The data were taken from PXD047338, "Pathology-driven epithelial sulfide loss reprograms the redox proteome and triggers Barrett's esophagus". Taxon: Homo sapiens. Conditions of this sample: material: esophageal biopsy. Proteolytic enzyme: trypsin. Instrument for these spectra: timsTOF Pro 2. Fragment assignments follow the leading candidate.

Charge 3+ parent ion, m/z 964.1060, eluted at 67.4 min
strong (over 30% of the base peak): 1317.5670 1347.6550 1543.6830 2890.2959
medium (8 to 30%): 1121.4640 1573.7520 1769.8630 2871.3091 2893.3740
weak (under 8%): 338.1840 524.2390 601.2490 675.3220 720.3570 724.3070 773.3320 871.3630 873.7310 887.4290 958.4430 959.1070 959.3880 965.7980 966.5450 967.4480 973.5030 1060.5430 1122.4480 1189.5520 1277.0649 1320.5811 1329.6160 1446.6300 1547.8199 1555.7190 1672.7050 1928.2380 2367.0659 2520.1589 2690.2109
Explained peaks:
2890.2959	precursor
1543.6830	y13
1317.5670	y11
1347.6550	b13
1573.7520	b15
1121.4640	y9
1769.8630	b17
973.5030	b9
1672.7050	y14
2690.2109	y24
338.1840	y2
871.3630	y7
1555.7190	b15-18
1060.5430	b10
720.3570	b6
2367.0659	b22
1277.0649	b24^2+
524.2390	y4
958.4430	precursor-17^3+
1446.6300	y12
Top hit: AELSYRGPVSGTEPEPVYSM[Oxidation]EAADYR
How sure: highly likely
Formula: C125H188N32O45S | Calculated monoisotopic mass: 2889.3127 Da | Precursor mass error: -5.7 ppm | Explained intensity: 80% | Protein match: Src substrate cortactin (CTTN, Q14247) | Position in protein: 429-454 | Precursor neutral mass: 2889.296 Da